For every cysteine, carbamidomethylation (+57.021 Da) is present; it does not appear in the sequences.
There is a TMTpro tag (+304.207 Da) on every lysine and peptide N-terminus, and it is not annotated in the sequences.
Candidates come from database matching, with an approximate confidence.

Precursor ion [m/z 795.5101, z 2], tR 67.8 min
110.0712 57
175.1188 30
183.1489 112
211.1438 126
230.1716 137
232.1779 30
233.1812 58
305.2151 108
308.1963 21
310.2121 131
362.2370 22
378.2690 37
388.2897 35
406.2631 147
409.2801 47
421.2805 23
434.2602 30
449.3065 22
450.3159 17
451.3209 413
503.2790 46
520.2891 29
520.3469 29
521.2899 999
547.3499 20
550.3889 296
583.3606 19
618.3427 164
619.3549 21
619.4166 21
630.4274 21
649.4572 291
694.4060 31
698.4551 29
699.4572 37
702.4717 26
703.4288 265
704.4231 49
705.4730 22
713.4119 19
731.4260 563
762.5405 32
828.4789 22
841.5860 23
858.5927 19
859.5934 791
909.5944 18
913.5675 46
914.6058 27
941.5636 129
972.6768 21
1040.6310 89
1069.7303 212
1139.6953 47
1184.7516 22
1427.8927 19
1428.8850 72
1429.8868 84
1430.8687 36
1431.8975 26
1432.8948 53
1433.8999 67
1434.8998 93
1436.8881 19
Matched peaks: y1 +K = 451.3209; y2 +V = 550.3889; y3 +V = 649.4572; y4 +I = 762.5405; y5 +P = 859.5934; y6 +I = 972.6768; y7 +P = 1069.7303; y8 +D = 1184.7516; b1 +T = 406.2631; b2 +D = 521.2899; b3 +P = 618.3427; b4 +I = 731.4260; b5 +P = 828.4789; b6 +I = 941.5636; b7 +V = 1040.6310; b8 +V = 1139.6953; b2-H2O = 503.2790; b4-H2O = 713.4119; a1 = 378.2690; a4 = 703.4288; a6 = 913.5675; PI-CO internal = 183.1489; PI internal = 211.1438; PIP internal = 308.1963; PIV internal = 310.2121; PIVV internal = 409.2801; PIPI internal = 421.2805; PIPIV internal = 520.3469; PIPIVV internal = 619.4166; tag ion = 305.2151
Proposed sequence: TDPIPIVVK
Probability correct: 99%
Also possible: n/a
Chemical formula: C62[13C]14H130N12[15N]4O19
Precursor mass error: +0.5 ppm
Explained intensity: 80%
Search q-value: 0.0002
Protein: G patch domain-containing protein 8 (GPATCH8, Q9UKJ3)
Protein positions: 67-75
Precursor neutral mass: 1589.006 Da
Residues whose order the peaks leave open: none

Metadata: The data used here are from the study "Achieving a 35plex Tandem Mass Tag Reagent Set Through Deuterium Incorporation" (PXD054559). Organism: Homo sapiens. The sample: material: cells. The sample was digested using trypsin. Tandem mass spectra were obtained by HCD.